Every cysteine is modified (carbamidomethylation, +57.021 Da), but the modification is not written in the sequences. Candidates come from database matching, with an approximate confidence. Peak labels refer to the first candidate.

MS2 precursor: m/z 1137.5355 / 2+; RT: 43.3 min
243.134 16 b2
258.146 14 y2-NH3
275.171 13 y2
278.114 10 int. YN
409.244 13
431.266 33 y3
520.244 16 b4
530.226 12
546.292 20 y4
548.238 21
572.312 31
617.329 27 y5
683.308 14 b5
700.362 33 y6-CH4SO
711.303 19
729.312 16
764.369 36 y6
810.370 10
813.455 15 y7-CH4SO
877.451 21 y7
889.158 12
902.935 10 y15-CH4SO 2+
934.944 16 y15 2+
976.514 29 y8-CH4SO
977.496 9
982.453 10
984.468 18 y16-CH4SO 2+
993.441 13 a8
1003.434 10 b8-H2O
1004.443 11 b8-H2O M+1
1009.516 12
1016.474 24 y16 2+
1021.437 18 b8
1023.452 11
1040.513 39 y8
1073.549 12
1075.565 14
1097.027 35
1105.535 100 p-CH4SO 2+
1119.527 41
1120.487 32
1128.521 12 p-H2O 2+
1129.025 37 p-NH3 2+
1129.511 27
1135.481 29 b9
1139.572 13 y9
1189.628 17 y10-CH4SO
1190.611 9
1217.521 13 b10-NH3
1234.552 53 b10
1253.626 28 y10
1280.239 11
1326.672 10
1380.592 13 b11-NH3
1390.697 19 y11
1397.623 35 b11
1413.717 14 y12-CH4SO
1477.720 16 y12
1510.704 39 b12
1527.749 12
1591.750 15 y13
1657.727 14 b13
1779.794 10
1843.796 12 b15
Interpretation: LEYNYNSHNVYIM[Oxidation]ADK[Formyl]QK, probability 0.90
PTMs: oxidation on M13 and formylation on K16
Elemental formula: C100H148N26O33S
Monoisotopic mass: 2273.0423 Da
Precursor mass error: +6.2 ppm
Intensity explained: 71%
Bonds covered: 15 of 17
Source protein: Green fluorescent protein (GFP, P42212)
Location: 141-158
Protein's organism: Aequorea victoria

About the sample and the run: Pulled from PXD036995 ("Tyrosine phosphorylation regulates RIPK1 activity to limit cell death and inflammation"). Derived from Homo sapiens. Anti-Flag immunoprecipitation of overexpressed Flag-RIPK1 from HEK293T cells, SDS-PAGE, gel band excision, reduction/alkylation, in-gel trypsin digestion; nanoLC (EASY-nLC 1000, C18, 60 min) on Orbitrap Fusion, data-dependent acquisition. The sample: strain: HEK293T; material: cells; genotype: overexpression of Flag-tagged human RIPK1; treatment: anti-Flag pull-down of Flag-RIPK1; extract: anti-Flag immunoprecipitate, in-gel tryptic digest. The digesting enzyme was trypsin. Instrument and fragmentation method: Orbitrap Fusion, HCD.